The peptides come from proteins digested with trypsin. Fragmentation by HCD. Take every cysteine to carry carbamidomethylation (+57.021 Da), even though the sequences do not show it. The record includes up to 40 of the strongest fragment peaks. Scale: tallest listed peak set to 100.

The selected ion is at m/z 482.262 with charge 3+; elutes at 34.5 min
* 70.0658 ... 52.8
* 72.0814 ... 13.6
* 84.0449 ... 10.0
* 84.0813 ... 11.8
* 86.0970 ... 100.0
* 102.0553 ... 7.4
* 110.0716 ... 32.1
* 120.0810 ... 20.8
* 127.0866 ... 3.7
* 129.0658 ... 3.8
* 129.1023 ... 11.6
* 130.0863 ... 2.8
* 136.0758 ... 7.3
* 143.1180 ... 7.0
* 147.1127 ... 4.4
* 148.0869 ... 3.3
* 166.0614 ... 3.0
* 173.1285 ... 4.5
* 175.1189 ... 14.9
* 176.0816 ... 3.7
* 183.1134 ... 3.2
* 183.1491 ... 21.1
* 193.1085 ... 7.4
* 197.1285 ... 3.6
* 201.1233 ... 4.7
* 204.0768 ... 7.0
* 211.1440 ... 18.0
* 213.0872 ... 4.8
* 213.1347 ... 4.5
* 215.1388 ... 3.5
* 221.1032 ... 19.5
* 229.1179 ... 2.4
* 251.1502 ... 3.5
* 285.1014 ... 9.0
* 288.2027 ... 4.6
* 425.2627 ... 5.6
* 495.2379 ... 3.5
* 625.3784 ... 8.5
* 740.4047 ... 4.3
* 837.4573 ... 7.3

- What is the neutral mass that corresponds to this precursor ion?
  1443.764 Da, obtained as 3 × (m/z − 1.00728).

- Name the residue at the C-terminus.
  Arginine, written R.

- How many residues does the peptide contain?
  The peptide has 12 residues.

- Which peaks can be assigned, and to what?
  * 175.1189 = y1+ +R
* 288.2027 = y2+ +L
* 425.2627 = y3+ +H
* 213.1347 = y3++
* 625.3784 = y5+ +SL
* 740.4047 = y6+ +D
* 837.4573 = y7+ +P
* 285.1014 = b2+ +M[+15.9949]H
* 495.2379 = b4+ +PL
* 221.1032 = b2-CH4SO+
* 173.1285 = internal-SL-CO
* 183.1134 = internal-SL-H2O
* 183.1491 = internal-PL-CO
* 201.1233 = internal-SL
* 211.1440 = internal-PL
* 213.0872 = internal-PD
* 251.1502 = internal-LH
* 70.0658 = imm P
* 86.0970 = imm L/I
* 110.0716 = imm H

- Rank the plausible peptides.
  M[+15.9949]HPLLPDSLHLR
Posterior probability: 99%

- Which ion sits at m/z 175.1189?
  The m/z 175.1189 peak is y1+, meaning the last residue (R), charge 1+.